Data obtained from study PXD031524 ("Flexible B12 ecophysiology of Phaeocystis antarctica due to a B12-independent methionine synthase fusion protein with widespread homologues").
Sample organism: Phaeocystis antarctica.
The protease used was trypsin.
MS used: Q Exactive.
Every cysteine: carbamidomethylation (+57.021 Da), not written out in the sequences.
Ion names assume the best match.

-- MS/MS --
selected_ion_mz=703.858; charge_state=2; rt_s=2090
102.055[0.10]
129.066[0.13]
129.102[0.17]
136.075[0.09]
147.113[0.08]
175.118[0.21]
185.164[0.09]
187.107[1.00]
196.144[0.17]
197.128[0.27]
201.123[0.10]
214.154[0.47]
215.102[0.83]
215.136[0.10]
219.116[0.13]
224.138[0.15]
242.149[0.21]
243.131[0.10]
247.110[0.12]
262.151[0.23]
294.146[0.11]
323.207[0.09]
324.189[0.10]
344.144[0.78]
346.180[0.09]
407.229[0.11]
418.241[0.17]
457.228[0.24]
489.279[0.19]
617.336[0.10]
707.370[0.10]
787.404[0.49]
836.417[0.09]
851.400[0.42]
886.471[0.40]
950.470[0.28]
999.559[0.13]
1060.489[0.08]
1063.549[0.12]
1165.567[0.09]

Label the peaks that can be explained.
147.113 y1 +K, 294.146 y2 +M[Oxidation], 407.229 y3 +L, 707.370 y7, 836.417 y8 +E, 1165.567 y11 +VTE, 242.149 b2 +QI, 129.102 y1-18, 224.138 b2-18, 323.207 b3-18, 324.189 b3-17, 214.154 a2, 102.055 imm(E)

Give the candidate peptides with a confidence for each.
QIVTEEGAATLM[Oxidation]K, fairly high
Likely interfering peptide: DVELVM[Oxidation]SQAGVSR (2+), giving 175.118 y1, 215.102 b2, 262.151 y2, 344.144 b3, 418.241 y4, 457.228 b4, 617.336 y6, 851.400 y8, 950.470 y9, 1063.549 y10